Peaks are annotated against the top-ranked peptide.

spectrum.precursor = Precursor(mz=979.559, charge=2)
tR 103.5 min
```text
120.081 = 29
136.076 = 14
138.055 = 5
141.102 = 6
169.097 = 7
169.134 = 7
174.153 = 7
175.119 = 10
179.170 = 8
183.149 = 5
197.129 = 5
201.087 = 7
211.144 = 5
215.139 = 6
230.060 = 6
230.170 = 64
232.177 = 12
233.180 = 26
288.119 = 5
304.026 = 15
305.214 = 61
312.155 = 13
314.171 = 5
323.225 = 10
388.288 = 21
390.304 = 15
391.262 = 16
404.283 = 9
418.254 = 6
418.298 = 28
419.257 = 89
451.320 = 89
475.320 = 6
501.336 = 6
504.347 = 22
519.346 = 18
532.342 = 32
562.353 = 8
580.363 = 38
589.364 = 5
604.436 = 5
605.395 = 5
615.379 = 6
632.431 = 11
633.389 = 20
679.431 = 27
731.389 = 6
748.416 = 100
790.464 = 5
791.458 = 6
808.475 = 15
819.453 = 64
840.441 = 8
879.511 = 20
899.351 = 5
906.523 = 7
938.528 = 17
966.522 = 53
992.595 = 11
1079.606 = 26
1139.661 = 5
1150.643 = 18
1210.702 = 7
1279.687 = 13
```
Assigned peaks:
- 451.32: y(1) +K(+304.21)
- 580.36: y(2) +E
- 679.43: y(3) +V
- 808.48: y(4) +E
- 879.51: y(5) +A
- 992.60: y(6) +L
- 1139.66: y(7) +F
- 1210.70: y(8) +A
- 419.26: b(1) +(+304.21)-N
- 532.34: b(2) +L
- 633.39: b(3) +T
- 748.42: b(4) +D
- 819.45: b(5) +A
- 966.52: b(6) +F
- 1079.61: b(7) +L
- 1150.64: b(8) +A
- 1279.69: b(9) +E
- 562.35: y(2)-H2O
- 790.46: y(4)-H2O
- 615.38: b(3)-H2O
- 731.39: b(4)-NH3
- 391.26: a(1)
- 504.35: a(2)
- 605.40: a(3)
- 791.46: a(5)
- 938.53: a(6)
- 197.13: LT-H2O internal
- 201.09: AE internal
- 215.14: LT internal
- 288.12: TDA internal
- 314.17: LAE internal
- 120.08: F immonium
- 305.21: whole tag
Best hit: (+304.21)-NLTDAFLAEVEK(+304.21)
Reliability: 99%
Formula: C76[13C]14H146N16[15N]4O27
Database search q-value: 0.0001
Neutral mass: 1957.103 Da

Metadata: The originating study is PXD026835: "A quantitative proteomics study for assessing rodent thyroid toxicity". organism=Rattus norvegicus. The sample: strain: Wistar (RjHan:WI), male; material: liver; fraction: 2. Digestion protease: trypsin. Note that the data were acquired on Q Exactive HF with HCD fragmentation.